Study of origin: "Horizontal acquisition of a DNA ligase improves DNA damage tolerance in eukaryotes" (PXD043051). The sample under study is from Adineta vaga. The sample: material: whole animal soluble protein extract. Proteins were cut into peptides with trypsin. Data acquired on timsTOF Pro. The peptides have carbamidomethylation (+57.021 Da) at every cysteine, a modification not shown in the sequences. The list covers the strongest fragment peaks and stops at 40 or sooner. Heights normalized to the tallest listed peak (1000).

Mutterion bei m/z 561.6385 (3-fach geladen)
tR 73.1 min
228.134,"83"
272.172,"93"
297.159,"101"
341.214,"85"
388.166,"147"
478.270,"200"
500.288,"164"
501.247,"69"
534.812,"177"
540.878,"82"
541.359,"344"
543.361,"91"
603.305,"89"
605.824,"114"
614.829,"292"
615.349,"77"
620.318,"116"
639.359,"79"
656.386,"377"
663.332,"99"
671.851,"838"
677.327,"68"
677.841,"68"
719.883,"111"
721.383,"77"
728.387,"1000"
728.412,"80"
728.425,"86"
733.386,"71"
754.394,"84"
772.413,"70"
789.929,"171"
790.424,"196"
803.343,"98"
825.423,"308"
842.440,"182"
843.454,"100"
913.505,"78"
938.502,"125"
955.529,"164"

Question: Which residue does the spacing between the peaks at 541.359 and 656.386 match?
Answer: The spacing comes out at 115.027. That corresponds to aspartate (D), residue mass 115.027.

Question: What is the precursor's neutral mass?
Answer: Applying (m/z − 1.00728) × 3 yields 1681.894 Da.

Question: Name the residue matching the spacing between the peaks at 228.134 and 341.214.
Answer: Observed difference: 113.080. Matching residue: leucine or isoleucine (L/I). Residue mass: 113.084.

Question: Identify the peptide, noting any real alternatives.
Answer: NLINCLLADDLRPR
Confidence: confident

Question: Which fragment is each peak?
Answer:
228.134: b(2)+
272.172: y(2)+
341.214: b(3)+
388.166: int INC
478.270: y(8)++
501.247: int LINC
534.812: y(9)++
541.359: y(4)+
605.824: y(10)-H2O++
614.829: y(10)++
639.359: y(5)-NH3+
656.386: y(5)+
663.332: y(11)-NH3++
671.851: y(11)++
719.883: y(12)-NH3++
728.387: b(6)+
754.394: y(6)-NH3+
825.423: y(7)-NH3+
842.440: y(7)+
938.502: y(8)-NH3+
955.529: y(8)+

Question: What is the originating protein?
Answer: Nuclear pore protein (EDS130_LOCUS20618, A0A815IQE1, Adineta ricciae), residues 93 to 106; it is shared, with other genes numbering 12.

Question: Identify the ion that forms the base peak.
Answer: The identity of the m/z 728.387 peak is b(6)+: the first 6 residues (NLINCL), charge 1+.

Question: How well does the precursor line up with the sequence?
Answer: Theoretical m/z = 561.6384, thus error = +0.2 ppm.